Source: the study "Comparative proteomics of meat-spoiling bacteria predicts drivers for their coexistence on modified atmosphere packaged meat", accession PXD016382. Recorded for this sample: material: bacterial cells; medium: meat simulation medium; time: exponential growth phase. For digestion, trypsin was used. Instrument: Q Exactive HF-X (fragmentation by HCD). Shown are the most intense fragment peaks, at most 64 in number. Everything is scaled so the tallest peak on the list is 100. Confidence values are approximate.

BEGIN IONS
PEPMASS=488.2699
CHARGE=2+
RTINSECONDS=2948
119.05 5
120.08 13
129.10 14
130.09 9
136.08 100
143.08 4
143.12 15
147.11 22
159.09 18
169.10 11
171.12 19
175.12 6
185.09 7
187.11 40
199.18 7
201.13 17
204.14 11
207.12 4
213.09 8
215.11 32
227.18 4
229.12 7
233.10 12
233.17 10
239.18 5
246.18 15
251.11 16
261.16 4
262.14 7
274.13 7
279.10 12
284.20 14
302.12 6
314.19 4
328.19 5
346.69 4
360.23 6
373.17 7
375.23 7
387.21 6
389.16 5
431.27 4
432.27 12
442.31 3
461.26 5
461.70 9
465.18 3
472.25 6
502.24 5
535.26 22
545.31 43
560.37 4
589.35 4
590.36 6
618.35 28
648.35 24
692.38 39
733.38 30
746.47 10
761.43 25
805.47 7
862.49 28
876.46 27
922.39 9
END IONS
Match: VDILC(+57.02)LDK 0.75; else VDLLC(+57.02)LDK 0.20
Mass alone cannot separate the I and L versions.
Measured neutral mass: 974.525 Da
Peak labels, taking the likeliest candidate: 129.10 = y1-H2O | 130.09 = y1-NH3 | 147.11 = y1 | 187.11 = a2 | 215.11 = b2 | 262.14 = y2 | 328.19 = b3 | 375.23 = y3 | 387.21 = ILC(+57.02) internal | 389.16 = C(+57.02)LD internal | 502.24 = DILC(+57.02) internal | 535.26 = y4 | 648.35 = y5 | 761.43 = y6 | 876.46 = y7